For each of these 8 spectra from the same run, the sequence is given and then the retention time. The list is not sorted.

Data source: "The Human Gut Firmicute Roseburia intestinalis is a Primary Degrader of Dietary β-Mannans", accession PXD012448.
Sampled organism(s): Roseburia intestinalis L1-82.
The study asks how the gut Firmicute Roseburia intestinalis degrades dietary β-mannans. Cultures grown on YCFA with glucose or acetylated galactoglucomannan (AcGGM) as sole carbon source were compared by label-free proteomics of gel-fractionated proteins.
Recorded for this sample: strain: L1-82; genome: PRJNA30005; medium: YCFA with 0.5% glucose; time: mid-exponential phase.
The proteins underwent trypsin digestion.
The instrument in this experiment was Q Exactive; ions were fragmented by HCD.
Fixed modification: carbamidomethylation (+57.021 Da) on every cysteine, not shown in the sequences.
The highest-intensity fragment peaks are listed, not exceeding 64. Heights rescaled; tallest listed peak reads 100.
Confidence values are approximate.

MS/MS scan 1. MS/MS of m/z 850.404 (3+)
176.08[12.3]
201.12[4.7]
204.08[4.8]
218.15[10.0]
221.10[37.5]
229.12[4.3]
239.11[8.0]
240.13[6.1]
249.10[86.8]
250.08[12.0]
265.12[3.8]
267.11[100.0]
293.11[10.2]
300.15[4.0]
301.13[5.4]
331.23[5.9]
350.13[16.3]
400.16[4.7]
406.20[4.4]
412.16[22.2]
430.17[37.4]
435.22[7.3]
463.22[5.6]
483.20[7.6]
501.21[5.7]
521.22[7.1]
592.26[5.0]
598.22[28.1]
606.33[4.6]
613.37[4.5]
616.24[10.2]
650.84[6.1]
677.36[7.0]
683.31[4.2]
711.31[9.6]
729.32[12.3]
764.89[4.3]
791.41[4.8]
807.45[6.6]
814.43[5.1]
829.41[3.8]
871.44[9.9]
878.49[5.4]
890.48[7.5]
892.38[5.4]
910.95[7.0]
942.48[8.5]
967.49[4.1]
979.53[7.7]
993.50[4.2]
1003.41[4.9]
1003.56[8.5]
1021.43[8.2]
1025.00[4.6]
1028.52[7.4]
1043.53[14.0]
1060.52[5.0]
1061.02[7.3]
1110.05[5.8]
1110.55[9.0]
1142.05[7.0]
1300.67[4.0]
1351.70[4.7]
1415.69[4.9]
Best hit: EHYADIYEIDEKTAGHAM(+15.99)QLAK
Confidence: 99%
Peak identities: 267.11 (b2), 249.10 (b2-H2O), 430.17 (b3), 598.22 (b5-H2O), 412.16 (b3-H2O), 350.13 (internal YAD), 1043.53 (y10), 729.32 (b6), 293.11 (internal YE), 616.24 (b5), 218.15 (y2), 871.44 (y8), 711.31 (b6-H2O), 1110.55 (y20-CH4SO 2+ isotope), 942.48 (y9), 1021.43 (b8), 239.11 (a2), 979.53 (y10-CH4SO), 483.20 (b4-H2O), 1028.52 (y19-CH4SO 2+), 1061.02 (y19 2+ isotope), 521.22 (internal DIYE), 1142.05 (y20 2+), 677.36 (y6), 910.95 (y16 2+), 807.45 (y8-CH4SO), 650.84 (y12 2+), 331.23 (y3), 1110.05 (y20-CH4SO 2+), 501.21 (b4), 463.22 (internal YADI), 878.49 (y9-CH4SO), 892.38 (b7), 301.13 (internal HY), 814.43 (y7), 1060.52 (y19 2+), 1003.41 (b8-H2O), 1415.69 (y13), 201.12 (y2-NH3), 1351.70 (y13-CH4SO), 1025.00 (y18 2+), 606.33 (y5), 613.37 (y6-CH4SO), 406.20 (internal IYE), 229.12 (internal DI), 764.89 (y14 2+), 967.49 (y17 2+), 300.15 (internal ADI), 1300.67 (y12), 265.12 (internal YE-CO), 829.41 (y15 2+)
Eluted at 22.2 min

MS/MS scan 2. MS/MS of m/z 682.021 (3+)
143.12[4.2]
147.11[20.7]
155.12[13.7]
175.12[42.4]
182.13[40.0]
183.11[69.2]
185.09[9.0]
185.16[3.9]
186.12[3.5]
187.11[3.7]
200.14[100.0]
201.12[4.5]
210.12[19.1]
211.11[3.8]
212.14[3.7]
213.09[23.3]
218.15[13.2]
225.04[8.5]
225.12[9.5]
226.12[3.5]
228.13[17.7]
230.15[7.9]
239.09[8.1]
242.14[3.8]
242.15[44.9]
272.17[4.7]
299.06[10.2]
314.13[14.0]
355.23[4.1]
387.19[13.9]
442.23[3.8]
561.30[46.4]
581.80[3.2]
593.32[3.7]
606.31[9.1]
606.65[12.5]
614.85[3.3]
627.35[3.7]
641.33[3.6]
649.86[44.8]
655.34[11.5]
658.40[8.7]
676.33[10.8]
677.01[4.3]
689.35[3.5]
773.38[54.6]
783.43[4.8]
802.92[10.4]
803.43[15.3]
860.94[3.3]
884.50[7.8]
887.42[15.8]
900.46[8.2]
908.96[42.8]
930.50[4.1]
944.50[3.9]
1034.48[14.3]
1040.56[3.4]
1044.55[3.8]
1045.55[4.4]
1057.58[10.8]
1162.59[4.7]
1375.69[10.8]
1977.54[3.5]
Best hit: QVPDTKGGVKFNPDGTLDR
Confidence: 99%
Peak identities: 200.14 (a2), 773.38 (y7), 561.30 (y5), 908.96 (y17 2+), 175.12 (y1), 213.09 (internal PD), 210.12 (b2-H2O), 228.13 (b2), 887.42 (y8), 803.43 (y15 2+ isotope), 1034.48 (y9), 314.13 (internal PDT), 387.19 (y7 2+), 606.65 (y17 3+ isotope), 676.33 (y6), 1375.69 (y13), 802.92 (y15 2+), 606.31 (y17 3+), 185.09 (internal PD-CO), 230.15 (internal TK), 1162.59 (y10), 442.23 (internal PDTK), 211.11 (b2-NH3), 212.14 (internal TK-H2O), 186.12 (internal KG), 581.80 (y10 2+)
Eluted at 19.4 min

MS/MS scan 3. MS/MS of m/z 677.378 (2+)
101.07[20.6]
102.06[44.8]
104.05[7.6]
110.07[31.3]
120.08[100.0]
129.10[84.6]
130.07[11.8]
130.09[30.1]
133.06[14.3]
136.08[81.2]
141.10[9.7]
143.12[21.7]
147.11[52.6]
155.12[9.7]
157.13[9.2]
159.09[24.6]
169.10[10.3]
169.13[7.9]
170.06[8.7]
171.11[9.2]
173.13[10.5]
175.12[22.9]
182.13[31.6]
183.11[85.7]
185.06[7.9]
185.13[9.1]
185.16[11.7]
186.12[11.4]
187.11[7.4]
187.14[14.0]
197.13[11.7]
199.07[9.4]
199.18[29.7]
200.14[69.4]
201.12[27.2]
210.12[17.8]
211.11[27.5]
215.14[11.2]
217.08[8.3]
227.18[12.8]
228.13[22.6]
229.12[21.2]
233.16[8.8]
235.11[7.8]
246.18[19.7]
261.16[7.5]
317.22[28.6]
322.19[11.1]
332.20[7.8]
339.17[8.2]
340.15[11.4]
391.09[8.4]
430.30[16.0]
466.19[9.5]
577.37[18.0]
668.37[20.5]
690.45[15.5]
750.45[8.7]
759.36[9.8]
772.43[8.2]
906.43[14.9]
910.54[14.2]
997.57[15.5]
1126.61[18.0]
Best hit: QVESGYLFIAVK
Confidence: 99%
Peak identities: 120.08 (imm(F)), 129.10 (y1-H2O), 136.08 (imm(Y)), 200.14 (a2), 147.11 (y1), 102.06 (imm(E)), 130.09 (y1-NH3), 317.22 (y3), 211.11 (b2-NH3), 201.12 (internal VE-CO), 228.13 (b2), 143.12 (internal AV-CO), 229.12 (internal VE), 101.07 (a1), 668.37 (parent-H2O 2+), 246.18 (y2), 577.37 (y5), 1126.61 (y10), 210.12 (b2-H2O), 430.30 (y4), 997.57 (y9), 690.45 (y6), 906.43 (b8-H2O), 910.54 (y8), 340.15 (b3-NH3), 759.36 (b7-H2O), 199.07 (internal ES-H2O), 157.13 (internal IA-CO), 171.11 (internal AV), 185.13 (internal IA), 233.16 (internal LF-CO), 217.08 (internal ES), 339.17 (b3-H2O), 332.20 (internal FIA), 261.16 (internal LF)
Eluted at 40.3 min

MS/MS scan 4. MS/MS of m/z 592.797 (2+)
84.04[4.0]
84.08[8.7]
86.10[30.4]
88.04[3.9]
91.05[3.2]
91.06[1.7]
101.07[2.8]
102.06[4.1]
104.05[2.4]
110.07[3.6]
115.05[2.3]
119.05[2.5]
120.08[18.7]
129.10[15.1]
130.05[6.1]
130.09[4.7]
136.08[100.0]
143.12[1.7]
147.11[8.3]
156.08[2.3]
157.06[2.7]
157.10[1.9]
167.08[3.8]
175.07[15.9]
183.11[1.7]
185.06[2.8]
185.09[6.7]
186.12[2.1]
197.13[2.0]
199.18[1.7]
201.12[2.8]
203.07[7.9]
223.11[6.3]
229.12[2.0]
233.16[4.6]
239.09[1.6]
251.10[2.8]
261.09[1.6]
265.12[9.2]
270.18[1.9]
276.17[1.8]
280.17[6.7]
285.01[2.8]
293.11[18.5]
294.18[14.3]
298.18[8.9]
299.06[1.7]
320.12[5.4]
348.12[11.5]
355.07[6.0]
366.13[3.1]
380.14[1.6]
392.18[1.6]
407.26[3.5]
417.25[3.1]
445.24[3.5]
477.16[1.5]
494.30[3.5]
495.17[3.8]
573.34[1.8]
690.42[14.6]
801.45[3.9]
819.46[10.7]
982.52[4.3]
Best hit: DSYEVPSIFK
Confidence: 99%
Peak identities: 136.08 (imm(Y)), 86.10 (imm(L/I)), 120.08 (imm(F)), 293.11 (internal YE), 175.07 (a2), 129.10 (y1-H2O), 690.42 (y6), 294.18 (y2), 348.12 (b3-H2O), 819.46 (y7), 265.12 (internal YE-CO), 298.18 (internal PSI), 84.08 (imm(K-NH3)), 147.11 (y1), 203.07 (b2), 280.17 (internal PSI-H2O), 185.09 (internal PS), 223.11 (internal SY-CO), 130.09 (y1-NH3), 982.52 (y8), 102.06 (imm(E)), 84.04 (imm(E-H2O)), 88.04 (a1), 801.45 (y7-H2O), 495.17 (b4), 167.08 (internal PS-H2O), 407.26 (y3), 494.30 (y4), 445.24 (internal PSIF), 366.13 (b3), 185.06 (b2-H2O), 201.12 (internal SI), 251.10 (internal SY), 197.13 (internal VP), 229.12 (internal EV), 157.10 (internal PS-CO), 276.17 (y2-H2O), 573.34 (y5-H2O), 183.11 (internal SI-H2O), 392.18 (internal YEV), 380.14 (internal SYE), 477.16 (b4-H2O)
Eluted at 41.5 min

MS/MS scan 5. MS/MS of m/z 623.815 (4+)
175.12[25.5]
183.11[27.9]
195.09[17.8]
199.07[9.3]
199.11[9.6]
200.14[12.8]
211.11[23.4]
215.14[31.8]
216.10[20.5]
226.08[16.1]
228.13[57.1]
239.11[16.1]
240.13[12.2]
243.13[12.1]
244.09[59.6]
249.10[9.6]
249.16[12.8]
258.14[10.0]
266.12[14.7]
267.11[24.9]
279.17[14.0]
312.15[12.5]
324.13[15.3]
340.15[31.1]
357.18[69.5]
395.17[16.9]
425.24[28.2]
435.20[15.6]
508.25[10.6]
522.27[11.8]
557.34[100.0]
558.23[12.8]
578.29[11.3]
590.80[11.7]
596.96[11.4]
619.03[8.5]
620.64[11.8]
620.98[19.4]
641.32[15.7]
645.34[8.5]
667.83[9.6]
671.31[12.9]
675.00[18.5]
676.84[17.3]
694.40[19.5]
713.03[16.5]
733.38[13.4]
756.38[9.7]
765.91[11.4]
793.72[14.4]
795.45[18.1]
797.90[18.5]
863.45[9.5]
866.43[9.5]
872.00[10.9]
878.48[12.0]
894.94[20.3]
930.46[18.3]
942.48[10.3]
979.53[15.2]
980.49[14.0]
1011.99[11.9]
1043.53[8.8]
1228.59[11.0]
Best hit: INELYAGHEIATHTM(+15.99)THPTIAR
Confidence: 99%
Peak identities: 557.34 (y5), 357.18 (b3), 244.09 (internal NE), 228.13 (b2), 215.14 (internal TI), 340.15 (b3-NH3), 175.12 (y1), 267.11 (internal HE), 211.11 (b2-NH3), 216.10 (internal NE-CO), 894.94 (y16 2+), 694.40 (y6), 620.98 (y17 3+ isotope), 797.90 (y14 2+), 675.00 (y18 3+), 930.46 (y17 2+), 795.45 (y7), 195.09 (internal GH), 676.84 (y12 2+), 395.17 (internal AGHE), 226.08 (internal NE-H2O), 239.11 (internal TH), 641.32 (y11 2+), 324.13 (internal GHE), 979.53 (y9-CH4SO), 266.12 (internal AGH), 793.72 (y21 3+), 279.17 (y5 2+), 733.38 (y13 2+), 200.14 (a2), 243.13 (internal EL), 878.48 (y8-CH4SO), 1011.99 (y18 2+), 620.64 (y17 3+), 522.27 (y9 2+), 590.80 (y10 2+), 765.91 (y14-CH4SO 2+), 596.96 (y16 3+), 942.48 (y8), 249.10 (internal HE-H2O), 667.83 (y12-H2O 2+), 199.11 (internal PT), 866.43 (y15 2+), 1043.53 (y9)
Eluted at 19.0 min

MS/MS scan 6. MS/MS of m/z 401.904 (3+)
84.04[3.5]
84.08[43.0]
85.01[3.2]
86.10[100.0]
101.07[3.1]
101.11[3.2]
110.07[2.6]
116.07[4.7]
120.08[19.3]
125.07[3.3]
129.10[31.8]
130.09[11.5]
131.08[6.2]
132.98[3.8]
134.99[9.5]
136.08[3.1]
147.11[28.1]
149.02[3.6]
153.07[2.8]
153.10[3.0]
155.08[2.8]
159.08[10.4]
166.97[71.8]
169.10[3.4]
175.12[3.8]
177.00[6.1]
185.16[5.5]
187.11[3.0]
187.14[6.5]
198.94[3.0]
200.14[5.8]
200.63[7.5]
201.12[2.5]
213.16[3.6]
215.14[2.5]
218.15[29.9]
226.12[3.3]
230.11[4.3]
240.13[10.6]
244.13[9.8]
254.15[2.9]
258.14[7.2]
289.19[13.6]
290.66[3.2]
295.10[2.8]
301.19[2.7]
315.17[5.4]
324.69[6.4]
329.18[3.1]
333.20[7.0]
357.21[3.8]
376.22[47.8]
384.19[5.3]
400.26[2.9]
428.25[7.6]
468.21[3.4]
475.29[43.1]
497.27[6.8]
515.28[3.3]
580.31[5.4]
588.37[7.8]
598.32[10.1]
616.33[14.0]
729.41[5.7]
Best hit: KDAISTLVSAAK
Confidence: 99%
Peak identities: 86.10 (imm(L/I)), 376.22 (y4), 475.29 (y5), 84.08 (imm(K-NH3)), 129.10 (y1-H2O), 218.15 (y2), 147.11 (y1), 616.33 (b6), 289.19 (y3), 130.09 (y1-NH3), 159.08 (internal SA), 598.32 (b6-H2O), 244.13 (b2), 588.37 (y6), 428.25 (b4), 258.14 (b5 2+), 497.27 (b5-H2O), 187.14 (internal TL-CO), 131.08 (internal SA-CO), 200.14 (y2-H2O), 729.41 (b7), 185.16 (internal LV-CO), 315.17 (b3), 230.11 (internal SAA), 213.16 (internal LV), 169.10 (internal VS-H2O), 226.12 (b2-H2O), 515.28 (b5), 101.11 (a1), 329.18 (internal VSAA), 187.11 (internal VS), 400.26 (a4), 215.14 (internal TL), 201.12 (y2-NH3)
Eluted at 24.5 min

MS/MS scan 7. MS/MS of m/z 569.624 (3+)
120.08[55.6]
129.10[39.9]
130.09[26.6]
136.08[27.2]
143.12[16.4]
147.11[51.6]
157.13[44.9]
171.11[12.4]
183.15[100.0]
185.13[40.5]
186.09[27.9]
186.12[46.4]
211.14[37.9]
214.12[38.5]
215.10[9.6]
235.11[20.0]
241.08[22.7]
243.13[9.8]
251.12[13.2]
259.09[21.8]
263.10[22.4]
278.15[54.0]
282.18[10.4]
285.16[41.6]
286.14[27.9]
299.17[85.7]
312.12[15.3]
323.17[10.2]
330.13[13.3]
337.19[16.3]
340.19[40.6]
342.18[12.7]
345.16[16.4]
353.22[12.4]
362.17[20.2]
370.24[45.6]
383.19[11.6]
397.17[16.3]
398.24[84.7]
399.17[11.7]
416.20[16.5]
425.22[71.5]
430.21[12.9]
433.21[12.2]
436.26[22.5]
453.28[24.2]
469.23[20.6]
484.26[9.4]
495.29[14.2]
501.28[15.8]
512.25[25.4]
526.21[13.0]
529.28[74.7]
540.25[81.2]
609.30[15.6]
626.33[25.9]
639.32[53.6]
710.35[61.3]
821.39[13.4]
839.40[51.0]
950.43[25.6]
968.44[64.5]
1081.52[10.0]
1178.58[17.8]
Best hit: LANVMPIEEAVDFMK
Confidence: 99%
Peak identities: 183.15 (internal PI-CO), 299.17 (b3), 398.24 (b4), 540.25 (y4), 529.28 (b5), 425.22 (y3), 968.44 (y8), 710.35 (y6), 120.08 (imm(F)), 278.15 (y2), 639.32 (y5), 147.11 (y1), 839.40 (y7), 186.12 (internal NV-CO), 370.24 (a4), 157.13 (a2), 285.16 (internal ANV), 340.19 (internal PIE), 185.13 (b2), 129.10 (y1-H2O), 214.12 (internal NV), 211.14 (internal PI), 186.09 (internal AN), 286.14 (internal AVD), 130.09 (y1-NH3), 626.33 (b6), 950.43 (y8-H2O), 512.25 (b5-NH3), 241.08 (internal EE-H2O), 263.10 (internal DF), 259.09 (internal EE), 469.23 (internal PIEE), 362.17 (internal VDF), 235.11 (internal DF-CO), 1178.58 (y10), 416.20 (internal ANVM), 143.12 (internal AV-CO), 345.16 (internal NVM), 501.28 (a5), 609.30 (b6-NH3), 312.12 (internal EEA-H2O), 821.39 (y7-H2O), 330.13 (internal EEA), 342.18 (internal MPI), 171.11 (internal AV), 433.21 (internal AVDF), 1081.52 (y9), 243.13 (internal IE), 215.10 (internal VD)
Eluted at 55.7 min

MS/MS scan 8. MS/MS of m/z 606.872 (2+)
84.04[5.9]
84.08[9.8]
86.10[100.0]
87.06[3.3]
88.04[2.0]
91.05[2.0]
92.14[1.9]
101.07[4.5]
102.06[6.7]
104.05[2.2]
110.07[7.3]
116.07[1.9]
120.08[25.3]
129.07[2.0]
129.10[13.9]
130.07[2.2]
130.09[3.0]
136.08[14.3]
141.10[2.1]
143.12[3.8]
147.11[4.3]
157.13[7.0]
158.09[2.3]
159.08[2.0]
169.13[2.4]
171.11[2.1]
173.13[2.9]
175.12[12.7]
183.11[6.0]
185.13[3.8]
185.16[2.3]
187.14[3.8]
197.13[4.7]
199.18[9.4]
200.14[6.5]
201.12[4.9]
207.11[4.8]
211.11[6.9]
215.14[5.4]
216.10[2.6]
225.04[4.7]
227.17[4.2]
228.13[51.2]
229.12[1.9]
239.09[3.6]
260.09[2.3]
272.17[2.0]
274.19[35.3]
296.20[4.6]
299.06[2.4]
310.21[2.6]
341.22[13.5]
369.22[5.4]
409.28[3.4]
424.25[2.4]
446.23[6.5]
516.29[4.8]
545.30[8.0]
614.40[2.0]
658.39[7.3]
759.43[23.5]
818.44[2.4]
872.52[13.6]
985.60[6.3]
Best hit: LNLLTLVGDVR
Confidence: 99%
Peak identities: 86.10 (imm(L/I)), 228.13 (b2), 274.19 (y2), 759.43 (y7), 872.52 (y8), 341.22 (b3), 175.12 (y1), 199.18 (internal LL-CO), 545.30 (y5), 658.39 (y6), 211.11 (b2-NH3), 200.14 (a2), 446.23 (y4), 985.60 (y9), 215.14 (internal LT), 197.13 (internal LT-H2O), 227.17 (internal LL), 187.14 (internal LT-CO), 87.06 (imm(N)), 158.09 (y1-NH3), 88.04 (imm(D))
Eluted at 53.9 min